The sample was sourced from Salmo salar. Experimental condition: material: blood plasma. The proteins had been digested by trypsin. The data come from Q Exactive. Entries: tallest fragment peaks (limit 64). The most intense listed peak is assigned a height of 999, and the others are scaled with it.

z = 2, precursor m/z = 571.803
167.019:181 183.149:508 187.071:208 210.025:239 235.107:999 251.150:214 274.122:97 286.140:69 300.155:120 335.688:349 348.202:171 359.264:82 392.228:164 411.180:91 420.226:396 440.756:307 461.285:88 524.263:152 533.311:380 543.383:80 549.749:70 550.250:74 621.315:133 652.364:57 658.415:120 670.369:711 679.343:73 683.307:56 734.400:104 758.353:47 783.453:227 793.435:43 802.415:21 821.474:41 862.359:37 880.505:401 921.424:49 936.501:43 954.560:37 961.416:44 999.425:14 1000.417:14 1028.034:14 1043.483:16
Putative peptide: DFPIHLC(cam)LK - near certain
Calculated mass: 1141.5954 Da; Explained intensity: 68%; Cleavages seen: 5 of 8; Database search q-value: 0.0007; Organism: Salmo salar; Observed mass: 1141.591 Da; Order not shown by the fragments: D1-F2, C7-K9
Fragment matches: a2 = 235.107; IH internal = 251.150; LC(cam) internal = 274.122; y5 2+ = 335.688; PIH internal = 348.202; y6 2+ = 392.228; HLC(cam) internal = 411.180; y3 = 420.226; y7 2+ = 440.756; PIHL internal = 461.285; IHLC(cam) internal = 524.263; y4 = 533.311; PIHLC(cam) internal = 621.315; y5 = 670.369; PIHLC(cam)L internal = 734.400; y6 = 783.453; y7 = 880.505